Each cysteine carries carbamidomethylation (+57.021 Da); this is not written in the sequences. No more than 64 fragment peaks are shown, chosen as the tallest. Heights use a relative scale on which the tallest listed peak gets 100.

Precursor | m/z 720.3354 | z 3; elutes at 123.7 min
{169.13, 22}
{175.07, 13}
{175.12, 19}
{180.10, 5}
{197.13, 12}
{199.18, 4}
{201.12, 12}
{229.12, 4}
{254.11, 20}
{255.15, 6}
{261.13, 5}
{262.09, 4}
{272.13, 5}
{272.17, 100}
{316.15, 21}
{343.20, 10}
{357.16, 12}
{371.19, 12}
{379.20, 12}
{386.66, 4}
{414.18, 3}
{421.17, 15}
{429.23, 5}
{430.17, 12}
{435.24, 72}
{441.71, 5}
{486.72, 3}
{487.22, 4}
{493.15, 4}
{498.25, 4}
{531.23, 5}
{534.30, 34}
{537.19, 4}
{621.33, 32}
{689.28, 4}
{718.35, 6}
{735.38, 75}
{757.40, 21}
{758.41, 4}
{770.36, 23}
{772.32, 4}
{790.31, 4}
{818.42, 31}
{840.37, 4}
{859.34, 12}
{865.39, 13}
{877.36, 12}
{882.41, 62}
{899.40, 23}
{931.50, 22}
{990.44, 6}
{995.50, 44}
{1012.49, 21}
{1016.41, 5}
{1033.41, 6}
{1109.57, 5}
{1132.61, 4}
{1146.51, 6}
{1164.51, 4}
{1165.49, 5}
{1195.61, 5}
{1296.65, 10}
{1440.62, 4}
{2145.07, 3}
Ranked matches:
1. SSPVCGSGMTSLLM[+15.9949]NSVYPR - 0.99
Molecular formula: C89H147N25O31S3
Theoretical neutral mass: 2157.9857 Da
Explained peaks:
- y1, 175.12
- y2, 272.17
- y3, 435.24
- y4, 534.30
- y5, 621.33
- y6, 735.38
- y7, 882.41
- y7 2+, 441.71
- y8, 995.50
- y8 2+, 498.25
- y10, 1195.61
- y11, 1296.65
- b2, 175.07
- b3, 272.13
- b4, 371.19
- b5, 531.23
- b12, 1164.51
- y2-NH3, 255.15
- y6-NH3, 718.35
- y7-CH4SO, 818.42
- y7-NH3, 865.39
- y8-CH4SO, 931.50
- b3-H2O, 254.11
- b11-H2O, 1033.41
- b12-H2O, 1146.51
- a4, 343.20
- int(PV-CO), 169.13
- int(PV), 197.13
- int(SL), 201.12
- int(LM[+15.9949]), 261.13
- int(M[+15.9949]N), 262.09
- int(PVC), 357.16
- int(PVCG), 414.18

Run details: Source species: Homo sapiens. Sample conditions: strain: OVCAR433; material: exosomes from cell culture; health: epithelial ovarian cancer; method: Q Exactive LC-MS/MS. Proteins were cut into peptides with trypsin. The peptide ions were fragmented by HCD.